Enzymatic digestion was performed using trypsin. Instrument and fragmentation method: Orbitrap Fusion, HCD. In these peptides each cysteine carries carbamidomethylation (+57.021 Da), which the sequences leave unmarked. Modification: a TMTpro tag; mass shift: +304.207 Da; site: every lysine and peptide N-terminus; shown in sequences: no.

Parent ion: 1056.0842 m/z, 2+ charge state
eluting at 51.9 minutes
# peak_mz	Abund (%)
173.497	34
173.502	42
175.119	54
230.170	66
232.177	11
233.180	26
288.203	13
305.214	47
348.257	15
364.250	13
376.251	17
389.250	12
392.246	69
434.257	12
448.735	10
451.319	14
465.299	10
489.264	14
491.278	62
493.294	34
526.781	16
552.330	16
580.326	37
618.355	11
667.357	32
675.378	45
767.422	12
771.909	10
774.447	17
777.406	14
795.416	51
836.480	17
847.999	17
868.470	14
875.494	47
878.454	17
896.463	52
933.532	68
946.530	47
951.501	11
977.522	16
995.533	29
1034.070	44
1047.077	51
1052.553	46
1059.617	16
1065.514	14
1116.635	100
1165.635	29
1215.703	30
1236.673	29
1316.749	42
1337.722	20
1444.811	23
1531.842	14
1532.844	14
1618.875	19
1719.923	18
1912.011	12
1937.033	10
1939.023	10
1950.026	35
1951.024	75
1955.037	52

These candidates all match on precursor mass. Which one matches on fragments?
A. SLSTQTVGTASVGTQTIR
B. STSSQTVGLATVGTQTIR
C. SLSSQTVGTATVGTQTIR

B fits best. Ion types: b and y; matched: 10 for A, 28 for B and 14 for C.

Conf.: very strong
What each peak is:
  175.119 y1
  288.203 y2
  305.214 intact tag
  364.250 a1
  389.250 y3
  392.246 b1
  465.299 a2
  493.294 b2
  552.330 a3
  580.326 b3
  618.355 y5
  667.357 b4
  675.378 y6
  767.422 a5
  774.447 y7
  777.406 b5-H2O
  795.416 b5
  868.470 a6
  875.494 y8
  878.454 b6-H2O
  896.463 b6
  946.530 y9
  977.522 b7-H2O
  995.533 b7
  1047.077 precursor-H2O^2+
  1052.553 b8
  1059.617 y10
  1116.635 y11
  1165.635 b9
  1215.703 y12
  1236.673 b10
  1316.749 y13
  1337.722 b11
  1444.811 y14
  1531.842 y15
  1532.844 y15 M+1
  1618.875 y16
  1719.923 y17
  1937.033 b17